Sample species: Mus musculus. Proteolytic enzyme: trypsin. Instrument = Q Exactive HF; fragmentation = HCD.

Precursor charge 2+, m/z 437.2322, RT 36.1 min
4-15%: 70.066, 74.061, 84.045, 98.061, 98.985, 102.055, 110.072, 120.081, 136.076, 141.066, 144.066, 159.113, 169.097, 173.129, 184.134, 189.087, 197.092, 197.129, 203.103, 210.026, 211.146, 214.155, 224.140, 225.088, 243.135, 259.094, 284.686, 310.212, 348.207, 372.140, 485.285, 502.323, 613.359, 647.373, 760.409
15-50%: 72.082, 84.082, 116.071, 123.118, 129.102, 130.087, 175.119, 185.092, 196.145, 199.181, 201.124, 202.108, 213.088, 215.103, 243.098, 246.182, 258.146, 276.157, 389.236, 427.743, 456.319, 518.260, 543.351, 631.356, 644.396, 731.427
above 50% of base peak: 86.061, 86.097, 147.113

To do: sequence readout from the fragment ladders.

Precursor m/z 437.2322 at 2+ works out to 872.450 Da neutral mass.

y series, C-terminal end first, starting from the mass of water plus a proton (19.018):
y1 147.113: +128.095 = K
y2 276.157: +129.044 = E
y3 389.236: +113.079 = L/I
y4 502.323: +113.087 = L/I
y6 760.409: +258.086 = a gap consistent with E + E
Subtract the last y ion from the whole peptide (MH+): 113.05 = A with the terminal +42.01

Reading the b ions from the N-terminus, with a proton (1.007) as the start:
b2 243.098: +242.091 = a gap consistent with N + Q
b3 372.140: +129.042 = E

Across the two ladders, b 243.098 to the complement of y 760.409: 129.04 = E

The peptide assignment is (+42.01)-AEEILEK, for which the calculated mass is 872.449 Da. The masses do not tell L from I, so that choice is not read from the ladders.

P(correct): 85%
Annotated peaks:
  84.05 E-H2O immonium
  84.08 K-NH3 immonium
  86.06 a1
  86.10 L/I immonium
  102.06 E immonium
  129.10 y1-H2O
  130.09 y1-NH3
  147.11 y1
  215.10 a2
  225.09 b2-H2O
  243.10 b2
  258.15 y2-H2O
  276.16 y2
  372.14 b3
  389.24 y3
  502.32 y4
  613.36 y5-H2O
  760.41 y6